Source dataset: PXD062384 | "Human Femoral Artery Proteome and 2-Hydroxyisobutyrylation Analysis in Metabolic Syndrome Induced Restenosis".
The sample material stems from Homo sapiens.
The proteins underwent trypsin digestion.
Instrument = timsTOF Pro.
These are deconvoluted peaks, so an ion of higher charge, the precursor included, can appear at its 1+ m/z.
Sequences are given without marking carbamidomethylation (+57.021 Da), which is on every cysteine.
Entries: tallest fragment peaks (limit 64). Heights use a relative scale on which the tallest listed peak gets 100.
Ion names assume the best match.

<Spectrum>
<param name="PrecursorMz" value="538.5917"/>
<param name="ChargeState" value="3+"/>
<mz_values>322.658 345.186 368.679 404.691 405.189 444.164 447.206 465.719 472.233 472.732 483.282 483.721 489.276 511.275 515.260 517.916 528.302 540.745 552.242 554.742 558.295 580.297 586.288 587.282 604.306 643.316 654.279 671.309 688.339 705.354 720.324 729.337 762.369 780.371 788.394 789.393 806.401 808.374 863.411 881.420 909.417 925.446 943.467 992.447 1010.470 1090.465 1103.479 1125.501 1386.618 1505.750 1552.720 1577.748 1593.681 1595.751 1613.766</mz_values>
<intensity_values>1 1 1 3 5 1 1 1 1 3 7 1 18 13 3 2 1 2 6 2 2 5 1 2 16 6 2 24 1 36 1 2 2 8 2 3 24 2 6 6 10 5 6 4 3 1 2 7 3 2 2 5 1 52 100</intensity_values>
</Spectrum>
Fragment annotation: 489.276 y4, 604.306 y5 +N[Deamidated], 705.354 y6 +T, 806.401 y7 +T, 943.467 y8 +H, 472.233 y8 2+, 1103.479 y9 +C, 552.242 y9 2+, 1386.618 y11 +PW, 729.337 y12 2+ +A, 511.275 b4, 671.309 b5 +C, 808.374 b6 +H, 404.691 b6 2+, 909.417 b7 +T, 1010.470 b8 +T, 1125.501 b9 +N[Deamidated], 720.324 b12 2+ +SQV, 586.288 y5-H2O, 587.282 y5-NH3, 688.339 y6-NH3, 788.394 y7-H2O, 925.446 y8-H2O, 654.279 b5-NH3, 992.447 b8-H2O, 554.742 b9-NH3 2+, 483.282 a4, 643.316 a5, 780.371 a6, 881.420 a7, 1613.766 parent
Likeliest peptide: RAPWCHTTN[Deamidated]SQVR, 98%
Modified residues: deamidation on N9
Precursor error: +0.3 ppm
Matched intensity: 75%
Backbone bonds with an ion: 9 of 12
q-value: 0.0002
Source protein: Plasminogen (PLG, P00747)
Location: 331-343
Neutral mass: 1612.753 Da
Residues the ladder does not order: P3-W4, S10-V12